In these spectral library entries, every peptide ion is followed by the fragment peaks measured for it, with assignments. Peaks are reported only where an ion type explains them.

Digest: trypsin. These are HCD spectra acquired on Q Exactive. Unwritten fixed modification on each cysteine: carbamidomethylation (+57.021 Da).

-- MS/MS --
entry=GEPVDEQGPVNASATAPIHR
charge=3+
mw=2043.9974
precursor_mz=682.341
│ ProductMz │ RA │ Annotation │
│ 159.076 │ 28 │ a(2) │
│ 175.118 │ 36 │ y(1) │
│ 187.070 │ 29 │ b(2) │
│ 418.227 │ 69 │ y(8)-NH3(2+) │
│ 522.312 │ 100 │ y(4) │
│ 569.254 │ 29 │ internal PVDEQ │
│ 593.349 │ 40 │ y(5) │
│ 620.318 │ 36 │ y(18)(3+) │
│ 626.274 │ 26 │ internal PVDEQG │
│ 645.846 │ 31 │ y(13)(2+) │
│ 694.397 │ 75 │ y(6) │
│ 765.433 │ 53 │ y(7) │
│ 831.908 │ 36 │ y(16)(2+) │
│ 852.466 │ 62 │ y(8) │
│ 923.504 │ 27 │ y(9) │
│ 929.967 │ 45 │ y(18)(2+) │
│ 1037.541 │ 28 │ y(10) │
Assignment confidence: almost certain, 99%

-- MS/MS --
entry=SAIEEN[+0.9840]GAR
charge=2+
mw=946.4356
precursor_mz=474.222
│ ProductMz │ RA │ Annotation │
│ 84.045 │ 9 │ imm. E-H2O │
│ 86.097 │ 100 │ imm. L/I │
│ 131.081 │ 23 │ a(2) │
│ 157.133 │ 9 │ internal AI-CO │
│ 159.076 │ 22 │ b(2) │
│ 175.118 │ 24 │ y(1) │
│ 185.128 │ 7 │ internal AI │
│ 215.138 │ 14 │ internal IE-CO │
│ 243.132 │ 12 │ internal IE │
│ 272.158 │ 7 │ b(3) │
│ 303.176 │ 14 │ y(3) │
│ 395.188 │ 6 │ y(7)(2+) │
│ 418.202 │ 16 │ y(4) │
│ 547.244 │ 29 │ y(5) │
│ 676.285 │ 36 │ y(6) │
│ 789.371 │ 12 │ y(7) │
Assignment confidence: almost certain, 99%